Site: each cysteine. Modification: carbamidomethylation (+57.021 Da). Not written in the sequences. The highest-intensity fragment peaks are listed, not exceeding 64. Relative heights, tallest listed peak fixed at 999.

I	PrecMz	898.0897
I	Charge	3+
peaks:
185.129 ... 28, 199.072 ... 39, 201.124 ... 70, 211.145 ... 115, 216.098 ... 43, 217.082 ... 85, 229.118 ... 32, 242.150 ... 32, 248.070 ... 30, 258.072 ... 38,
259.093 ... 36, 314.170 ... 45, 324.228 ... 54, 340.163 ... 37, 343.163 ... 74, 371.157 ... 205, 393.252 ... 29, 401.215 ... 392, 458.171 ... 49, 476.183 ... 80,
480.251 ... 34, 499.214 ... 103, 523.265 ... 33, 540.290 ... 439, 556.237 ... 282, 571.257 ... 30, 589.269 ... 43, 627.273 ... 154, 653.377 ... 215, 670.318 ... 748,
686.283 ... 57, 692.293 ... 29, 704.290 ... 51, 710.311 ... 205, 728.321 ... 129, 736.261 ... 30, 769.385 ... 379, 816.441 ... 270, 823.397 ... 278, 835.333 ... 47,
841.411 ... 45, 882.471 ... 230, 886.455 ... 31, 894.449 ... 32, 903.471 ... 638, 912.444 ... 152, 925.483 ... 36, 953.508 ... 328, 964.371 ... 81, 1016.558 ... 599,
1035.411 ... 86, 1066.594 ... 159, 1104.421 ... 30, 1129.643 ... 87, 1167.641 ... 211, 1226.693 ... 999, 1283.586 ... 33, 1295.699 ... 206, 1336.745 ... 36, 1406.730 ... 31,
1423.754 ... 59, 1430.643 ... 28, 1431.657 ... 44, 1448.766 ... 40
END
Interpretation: EVSCIDMEASESQPILSYLPNGPR 0.99
Modified residues: only the fixed ones
Formula: C114H182N30O41S2
Calculated monoisotopic mass: 2691.2520 Da
Error: -1.8 ppm
Explained intensity: 48%
Bonds covered: 14 of 23
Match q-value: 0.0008
Taxon: Enterobacter cloacae
Measured neutral mass: 2691.247 Da
Marked peaks:
int(SE-H2O) 199.072
a2 201.124
int(PI) 211.145
int(SQ) 216.098
int(SE) 217.082
b2 229.118
int(SC) 248.070
int(PIL) 324.228
b4-H2O 458.171
b4 476.183
y5-NH3 523.265
y5 540.290
b5-H2O 571.257
b5 589.269
y6 653.377
b6-H2O 686.283
b6 704.290
y7 816.441
b7 835.333
y8-NH3 886.455
y8 903.471
b8 964.371
y9 1016.558
b9 1035.411
b10-H2O 1104.421
y10 1129.643
y11 1226.693
y12-H2O 1336.745
y13-H2O 1423.754

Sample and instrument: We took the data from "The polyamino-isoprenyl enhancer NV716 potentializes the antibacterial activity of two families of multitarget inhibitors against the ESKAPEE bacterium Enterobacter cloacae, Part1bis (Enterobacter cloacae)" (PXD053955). In terms of species, the sample is from Enterobacter cloacae. The sample: strain: ATCC 23355; material: cell lysate; extract: streptavidin enrichment of click-labelled proteins. Digestion: trypsin. MS instrument: Q Exactive Plus. Where isotope peaks gave a fragment's charge, it was converted to its singly charged m/z.